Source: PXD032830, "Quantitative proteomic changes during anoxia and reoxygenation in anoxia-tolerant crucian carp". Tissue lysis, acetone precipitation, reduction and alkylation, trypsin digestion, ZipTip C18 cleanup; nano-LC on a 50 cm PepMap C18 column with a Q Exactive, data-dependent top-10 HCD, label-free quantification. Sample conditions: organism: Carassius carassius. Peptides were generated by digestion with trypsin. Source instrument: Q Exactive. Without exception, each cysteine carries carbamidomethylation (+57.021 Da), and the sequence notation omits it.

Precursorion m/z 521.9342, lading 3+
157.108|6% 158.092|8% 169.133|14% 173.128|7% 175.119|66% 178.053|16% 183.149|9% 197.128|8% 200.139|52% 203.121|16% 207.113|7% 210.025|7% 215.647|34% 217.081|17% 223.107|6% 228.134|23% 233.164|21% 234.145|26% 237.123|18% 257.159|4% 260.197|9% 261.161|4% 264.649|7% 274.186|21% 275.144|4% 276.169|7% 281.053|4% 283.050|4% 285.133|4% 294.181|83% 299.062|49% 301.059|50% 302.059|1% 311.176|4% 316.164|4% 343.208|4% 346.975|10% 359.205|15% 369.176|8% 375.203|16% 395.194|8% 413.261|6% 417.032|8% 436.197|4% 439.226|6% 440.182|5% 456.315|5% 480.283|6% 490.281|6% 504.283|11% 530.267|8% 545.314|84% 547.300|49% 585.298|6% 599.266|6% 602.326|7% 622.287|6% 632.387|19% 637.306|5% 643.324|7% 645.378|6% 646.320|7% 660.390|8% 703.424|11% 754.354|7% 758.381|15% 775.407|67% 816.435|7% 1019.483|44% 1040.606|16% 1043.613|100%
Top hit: RVSFGLDEDDRVR
ID confidence: firm, 99%
Alternative assignments: n/a
Mods: none; Calculated monoisotopic mass: 1562.7801 Da; Precursor mass error: +0.4 ppm; Matched intensity: 39%; Neutral mass: 1562.781 Da
Interpreted peaks: 157.108 = y_1-H2O | 158.092 = y_1-NH3 | 175.119 = y_1 | 215.647 = y_3^2 | 257.159 = y_2-NH3 | 264.649 = y_4-NH3^2 | 274.186 = y_2 | 343.208 = b_3 | 395.194 = y_6^2 | 413.261 = y_3-NH3 | 490.281 = b_4 | 530.267 = b_5-NH3 | 545.314 = y_4 | 547.300 = b_5 | 632.387 = a_6 | 643.324 = y_5-NH3 | 660.390 = b_6 | 758.381 = b_7-NH3 | 775.407 = b_7 | 1019.483 = b_9